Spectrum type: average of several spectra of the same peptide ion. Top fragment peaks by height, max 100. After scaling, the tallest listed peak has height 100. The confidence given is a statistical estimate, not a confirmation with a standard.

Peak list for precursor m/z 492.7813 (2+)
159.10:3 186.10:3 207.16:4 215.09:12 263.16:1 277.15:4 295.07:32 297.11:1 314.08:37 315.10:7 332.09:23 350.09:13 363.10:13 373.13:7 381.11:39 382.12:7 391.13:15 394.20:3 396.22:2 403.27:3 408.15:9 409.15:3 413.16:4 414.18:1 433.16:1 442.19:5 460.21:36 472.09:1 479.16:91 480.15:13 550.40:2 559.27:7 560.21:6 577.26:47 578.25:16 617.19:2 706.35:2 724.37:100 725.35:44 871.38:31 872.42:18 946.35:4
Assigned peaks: 381.11 is y3 +SFK, 577.26 is y5 +VP, 724.37 is y6 +F, 871.38 is y7 +F, 408.15 is b3 +LFF, 277.15 is y2-NH3, 559.27 is y5-H2O, 706.35 is y6-H2O, 391.13 is b3-NH3, 363.10 is y3-H2O or y6(2+), 382.12 is y3+i, 409.15 is b3+i, 578.25 is y5+i, 725.35 is y6+i, 872.42 is y7+i
Proposed sequence: LFFVPSFK - strong, 85% or LFFPVSFK - very weak, 10%
Modified residues: none; Elemental formula: C52H73N9O10; Calculated mass: 983.5480 Da; Residues the ladder does not order: V4-P5, S6-K8

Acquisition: The sample material stems from Zea mays. Precursors were fragmented using HCD. Low-resolution MS/MS; allow 0.5 m/z on fragment masses.